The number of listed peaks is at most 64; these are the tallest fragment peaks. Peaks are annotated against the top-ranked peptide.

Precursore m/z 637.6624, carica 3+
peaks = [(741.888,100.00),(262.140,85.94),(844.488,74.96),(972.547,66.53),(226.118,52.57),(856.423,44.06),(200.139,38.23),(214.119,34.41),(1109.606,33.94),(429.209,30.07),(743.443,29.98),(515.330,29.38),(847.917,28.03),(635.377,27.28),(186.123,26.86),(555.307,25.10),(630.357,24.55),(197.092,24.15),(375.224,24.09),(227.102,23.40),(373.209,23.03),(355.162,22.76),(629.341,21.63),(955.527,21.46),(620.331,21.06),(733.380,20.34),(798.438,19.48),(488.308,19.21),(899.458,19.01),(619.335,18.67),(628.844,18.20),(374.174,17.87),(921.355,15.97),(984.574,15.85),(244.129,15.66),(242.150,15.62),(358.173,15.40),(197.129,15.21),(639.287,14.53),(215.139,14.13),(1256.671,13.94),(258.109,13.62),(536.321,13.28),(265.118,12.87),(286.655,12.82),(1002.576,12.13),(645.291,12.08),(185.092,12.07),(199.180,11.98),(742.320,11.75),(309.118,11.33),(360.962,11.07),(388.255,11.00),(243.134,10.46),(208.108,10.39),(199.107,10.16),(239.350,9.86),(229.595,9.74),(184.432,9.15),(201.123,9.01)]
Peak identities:
y(4): 515.330
y(5) +D: 630.357
y(6) +L: 743.443
y(7) +T: 844.488
y(8) +Q: 972.547
y(9) +H: 1109.606
y(9) 2+: 555.307
y(10) +F: 1256.671
y(10) 2+: 628.844
y(12) 2+ +PE: 741.888
y(14) 2+ +ND: 856.423
b(2) +AK: 200.139
b(4) +ND: 429.209
y(8)-NH3: 955.527
y(10)-NH3 2+: 620.331
y(12)-NH3 2+: 733.380
y(14)-NH3 2+: 847.917
int TL-H2O: 197.129
int PE-CO: 199.107
int TL: 215.139
int PE: 227.102
int KND: 358.173
int PEF: 374.174
int PEFHQ: 639.287
y(10) 2+ iso1: 629.341
Assignment: AKNDPEFHQTLDNLLR
Probability correct: 99%
Modified residues: none; Chemical formula: C83H131N25O27; Monoisotopic mass: 1909.9646 Da; Precursor mass error: +0.4 ppm; Bonds covered: 9 of 15; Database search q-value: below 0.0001; Protein: Tryptophan synthase beta chain (trpB-1, Q8KF11); Neutral mass: 1909.965 Da

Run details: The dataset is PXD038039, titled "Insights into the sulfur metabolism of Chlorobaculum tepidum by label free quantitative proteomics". Biological source: Chlorobaculum tepidum TLS. Sample details: material: whole cell lysate; time: 40 hours post incubation. For digestion, trypsin was used. Fragmentation was carried out by HCD.